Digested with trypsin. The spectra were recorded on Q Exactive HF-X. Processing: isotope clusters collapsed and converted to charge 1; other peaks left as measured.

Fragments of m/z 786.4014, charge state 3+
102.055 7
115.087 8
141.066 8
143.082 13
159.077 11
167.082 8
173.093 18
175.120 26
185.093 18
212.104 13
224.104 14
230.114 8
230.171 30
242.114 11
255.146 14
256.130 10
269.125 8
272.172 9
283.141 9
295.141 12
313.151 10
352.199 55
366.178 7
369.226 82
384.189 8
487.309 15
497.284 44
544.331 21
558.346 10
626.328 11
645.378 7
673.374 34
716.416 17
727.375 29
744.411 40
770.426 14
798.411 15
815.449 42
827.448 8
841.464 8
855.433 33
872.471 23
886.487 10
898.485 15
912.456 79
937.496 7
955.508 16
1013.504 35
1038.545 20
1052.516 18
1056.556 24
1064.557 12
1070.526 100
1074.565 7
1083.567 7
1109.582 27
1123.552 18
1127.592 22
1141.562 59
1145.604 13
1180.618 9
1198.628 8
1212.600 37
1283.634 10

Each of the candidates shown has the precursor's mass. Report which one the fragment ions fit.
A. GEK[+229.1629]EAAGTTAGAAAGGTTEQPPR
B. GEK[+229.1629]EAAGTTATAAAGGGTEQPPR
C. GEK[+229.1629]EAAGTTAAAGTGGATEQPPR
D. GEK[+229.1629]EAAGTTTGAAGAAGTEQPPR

Answer: C (GEK[+229.1629]EAAGTTAAAGTGGATEQPPR). Matched b and y ion counts: 16 for A, 15 for B, 21 for C and 14 for D.

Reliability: 99%
Annotated peaks:
y1+: 175.120
y2+: 272.172
y3+: 369.226
y4+: 497.284
y5+: 626.328
y6+: 727.375
y7+: 798.411
y8+: 855.433
y9+: 912.456
y10+: 1013.504
y11+: 1070.526
y12+: 1141.562
y13+: 1212.600
y14+: 1283.634
b3+: 544.331
b4+: 673.374
b5+: 744.411
b6+: 815.449
b7+: 872.471
b9+: 1074.565
b10+: 1145.604
y2-NH3+: 255.146
y3-NH3+: 352.199
y11-H2O+: 1052.516
y12-H2O+: 1123.552
b8-H2O+: 955.508
b9-H2O+: 1056.556
b10-H2O+: 1127.592
b11-H2O+: 1198.628
a2+: 159.077
a4+: 645.378
a5+: 716.416
int. AA-CO: 115.087
int. AA: 143.082
int. TA: 173.093
int. AGT-H2O: 212.104
int. AGT: 230.114
int. EK[+229.1629]: 487.309
int. K[+229.1629]EA: 558.346
imm. E: 102.055
tag ion: 230.171